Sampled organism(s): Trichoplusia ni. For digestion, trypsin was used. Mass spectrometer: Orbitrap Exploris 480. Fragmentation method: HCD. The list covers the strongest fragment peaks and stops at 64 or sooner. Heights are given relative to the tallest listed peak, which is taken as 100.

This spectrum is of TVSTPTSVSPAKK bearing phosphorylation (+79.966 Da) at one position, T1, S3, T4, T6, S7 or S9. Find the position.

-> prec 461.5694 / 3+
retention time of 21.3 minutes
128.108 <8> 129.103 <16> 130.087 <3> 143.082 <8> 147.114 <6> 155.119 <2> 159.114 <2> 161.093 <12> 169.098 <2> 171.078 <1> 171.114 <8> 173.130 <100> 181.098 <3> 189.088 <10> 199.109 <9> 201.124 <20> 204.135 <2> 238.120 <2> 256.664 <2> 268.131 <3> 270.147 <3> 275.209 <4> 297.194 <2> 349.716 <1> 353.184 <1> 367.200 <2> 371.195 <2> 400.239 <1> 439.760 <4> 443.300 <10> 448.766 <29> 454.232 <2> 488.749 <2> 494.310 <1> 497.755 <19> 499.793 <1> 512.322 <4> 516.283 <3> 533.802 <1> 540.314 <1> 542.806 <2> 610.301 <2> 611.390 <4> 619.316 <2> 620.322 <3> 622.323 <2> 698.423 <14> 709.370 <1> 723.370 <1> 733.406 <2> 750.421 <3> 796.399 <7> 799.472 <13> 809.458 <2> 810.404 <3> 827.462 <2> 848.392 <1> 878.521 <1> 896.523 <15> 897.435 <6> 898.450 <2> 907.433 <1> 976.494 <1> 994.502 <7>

Modification at S9 explains y5 at 610.301 and y6 at 709.370; modification at S7 does not. S9 fits y5 at 610.301, y6 at 709.370 and y7 at 796.399; the alternative, T6, fails to. What is seen for y9++ at 497.755, y7 at 796.399 and y9 at 994.502 fits S9 and does not fit T4. The modification is placed on S9, which gives TVSTPTSVS(ph)PAKK.

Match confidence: very strong, 99%
Fragment ions:
y1	147.114
y2	275.209
y4	443.300
y5	610.301
y6	709.370
y7	796.399
y9	994.502
y9++	497.755
b2	201.124
y1-H2O	129.103
y1-NH3	130.087
y5-H3PO4	512.322
y5-H3PO4++	256.664
y6-H3PO4	611.390
y7-H3PO4	698.423
y7-H3PO4++	349.716
y8-H3PO4	799.472
y8-H3PO4++	400.239
y9-H3PO4	896.523
y9-H2O	976.494
y9-H3PO4++	448.766
y9-H2O++	488.749
y11-H3PO4++	542.806
b3-H2O	270.147
b4-H2O	371.195
a2	173.130
int ST-CO	161.093
int PA	169.098
int ST-H2O	171.078
int TP-CO	171.114
int TP-H2O	181.098
int ST	189.088
int TP	199.109
int PAK	297.194